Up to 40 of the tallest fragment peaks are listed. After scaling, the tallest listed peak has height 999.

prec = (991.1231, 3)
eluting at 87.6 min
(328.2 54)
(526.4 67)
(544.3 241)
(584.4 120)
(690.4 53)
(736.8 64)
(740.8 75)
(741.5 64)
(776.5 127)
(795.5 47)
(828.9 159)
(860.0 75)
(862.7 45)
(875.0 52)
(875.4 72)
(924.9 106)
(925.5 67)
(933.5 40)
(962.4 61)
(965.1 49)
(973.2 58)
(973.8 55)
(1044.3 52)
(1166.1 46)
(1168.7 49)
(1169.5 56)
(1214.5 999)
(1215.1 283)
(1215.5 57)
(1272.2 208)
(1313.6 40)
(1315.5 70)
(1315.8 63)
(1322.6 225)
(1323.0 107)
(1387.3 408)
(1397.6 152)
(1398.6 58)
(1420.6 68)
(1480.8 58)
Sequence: VVETDPDEYC[Carbamidomethyl]IVAPDTVIHC[Carbamidomethyl]EGEPVK
P(correct): 90%
Could also be: n/a
Modified residues: carbamidomethylation on C10 and carbamidomethylation on C20 | Calculated monoisotopic mass: 2970.3627 Da | Mass error: -5.1 ppm | Bond coverage: 10 of 25 | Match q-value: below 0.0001 | Organism: Prymnesium parvum | Neutral mass: 2970.347 Da
Assignments:
328.2	b3
526.4	b5-H2O
544.3	b5
584.4	y10(2+)
740.8	y13(2+)
776.5	y14(2+)
962.4	y17(2+)
1044.3	y18(2+)
1166.1	y20(2+)
1214.5	y21(2+)
1272.2	y22(2+)
1313.6	y23-H2O(2+)
1322.6	y23(2+)
1387.3	y24(2+)
1420.6	b12
1480.8	y13

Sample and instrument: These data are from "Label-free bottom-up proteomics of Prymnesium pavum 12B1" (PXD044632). The sample originates from Prymnesium parvum. The sample: strain: 12B1; material: lyophilized cell pellet; extract: tryptic peptides (urea/SDS lysate). Protein cleavage by trypsin. MS instrument: Orbitrap Fusion | fragmentation: CID. MS2 resolution: low (0.5 m/z tolerance).